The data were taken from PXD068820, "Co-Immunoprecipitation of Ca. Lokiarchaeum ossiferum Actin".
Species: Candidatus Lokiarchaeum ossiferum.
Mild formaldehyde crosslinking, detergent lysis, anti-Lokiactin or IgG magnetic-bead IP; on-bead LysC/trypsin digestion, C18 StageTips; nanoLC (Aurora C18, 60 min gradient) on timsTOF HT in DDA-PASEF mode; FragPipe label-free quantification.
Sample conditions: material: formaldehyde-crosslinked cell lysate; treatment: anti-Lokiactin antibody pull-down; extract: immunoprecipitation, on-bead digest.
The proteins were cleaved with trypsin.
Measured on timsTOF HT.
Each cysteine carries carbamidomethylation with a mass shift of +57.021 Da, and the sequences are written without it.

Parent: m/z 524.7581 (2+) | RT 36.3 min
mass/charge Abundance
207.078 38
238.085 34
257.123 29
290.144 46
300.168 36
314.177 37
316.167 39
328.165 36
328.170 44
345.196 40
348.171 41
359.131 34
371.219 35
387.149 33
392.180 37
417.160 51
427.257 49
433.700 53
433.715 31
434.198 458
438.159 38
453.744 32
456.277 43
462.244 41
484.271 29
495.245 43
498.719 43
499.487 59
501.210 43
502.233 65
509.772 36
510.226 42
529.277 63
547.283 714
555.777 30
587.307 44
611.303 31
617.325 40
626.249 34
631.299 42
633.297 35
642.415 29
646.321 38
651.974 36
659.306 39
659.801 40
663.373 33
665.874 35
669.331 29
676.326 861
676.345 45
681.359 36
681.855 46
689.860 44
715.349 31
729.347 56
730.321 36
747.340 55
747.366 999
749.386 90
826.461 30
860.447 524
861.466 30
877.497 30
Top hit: GMLAEISGDR
Assignment confidence: very high, 99%
Theoretical neutral mass: 1047.5019 Da; Mass error: -0.2 ppm; Explained intensity: 66%; Backbone bonds with an ion: 6 of 9; Protein match: Histidine kinase N-terminal 7TM region domain-containing protein (NEF87_003350, A0ABY6HU69); Residues: 320-329; Taxon: Candidatus Lokiarchaeum; Order taken from the database: G1-M2, S7-G8, D9-R10
Fragment assignments:
y2	290.144
int. MLA	316.167
int. LAEI	427.257
y4	434.198
b5	502.233
y5-H2O	529.277
y5	547.283
y6-NH3	659.306
y6	676.326
y7-H2O	729.347
y7	747.366
y8	860.447